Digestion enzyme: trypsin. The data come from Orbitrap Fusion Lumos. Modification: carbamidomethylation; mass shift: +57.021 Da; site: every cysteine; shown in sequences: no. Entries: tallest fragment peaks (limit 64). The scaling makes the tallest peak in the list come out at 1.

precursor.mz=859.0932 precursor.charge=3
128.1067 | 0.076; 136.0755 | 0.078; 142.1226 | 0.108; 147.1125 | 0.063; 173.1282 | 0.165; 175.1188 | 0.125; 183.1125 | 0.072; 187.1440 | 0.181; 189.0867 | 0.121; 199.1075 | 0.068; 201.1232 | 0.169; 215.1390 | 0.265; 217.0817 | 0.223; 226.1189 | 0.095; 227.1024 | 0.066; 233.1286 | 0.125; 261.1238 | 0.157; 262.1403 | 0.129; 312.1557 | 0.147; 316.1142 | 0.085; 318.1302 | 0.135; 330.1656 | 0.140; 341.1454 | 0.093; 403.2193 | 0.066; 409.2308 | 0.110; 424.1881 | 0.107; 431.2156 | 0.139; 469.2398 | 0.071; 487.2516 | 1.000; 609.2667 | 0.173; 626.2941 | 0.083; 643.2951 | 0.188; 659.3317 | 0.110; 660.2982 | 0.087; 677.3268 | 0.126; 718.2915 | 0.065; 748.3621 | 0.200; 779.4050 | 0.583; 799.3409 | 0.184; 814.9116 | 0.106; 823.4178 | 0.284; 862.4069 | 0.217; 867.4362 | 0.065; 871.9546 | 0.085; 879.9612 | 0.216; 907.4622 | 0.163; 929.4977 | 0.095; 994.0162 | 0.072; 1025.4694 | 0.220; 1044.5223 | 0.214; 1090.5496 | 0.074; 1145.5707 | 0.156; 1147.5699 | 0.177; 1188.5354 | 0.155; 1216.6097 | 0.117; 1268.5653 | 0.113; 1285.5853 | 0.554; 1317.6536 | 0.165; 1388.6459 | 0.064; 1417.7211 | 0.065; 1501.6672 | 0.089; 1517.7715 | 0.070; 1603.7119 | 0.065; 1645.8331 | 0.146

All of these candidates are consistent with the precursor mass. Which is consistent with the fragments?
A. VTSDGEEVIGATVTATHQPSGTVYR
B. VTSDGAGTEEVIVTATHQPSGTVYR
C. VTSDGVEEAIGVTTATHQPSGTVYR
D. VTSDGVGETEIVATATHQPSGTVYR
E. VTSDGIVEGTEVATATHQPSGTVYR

Final answer: A, VTSDGEEVIGATVTATHQPSGTVYR. b and y ion matches: 16 for A, 9 for B, 11 for C, 9 for D and 9 for E.

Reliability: 0.99
Interpreted peaks:
175.1188 → y_1
779.4050 → y_7
907.4622 → y_8
1044.5223 → y_9
1145.5707 → y_10
1216.6097 → y_11
1317.6536 → y_12
659.3317 → y_12^2
1517.7715 → y_14
1645.8331 → y_16
823.4178 → y_16^2
879.9612 → y_17^2
929.4977 → y_18^2
994.0162 → y_19^2
201.1232 → b_2
718.2915 → b_7
814.9116 → y_16-NH3^2
183.1125 → b_2-H2O
799.3409 → b_8-H2O
173.1282 → a_2
316.1142 → int. GEE
136.0755 → imm(Y)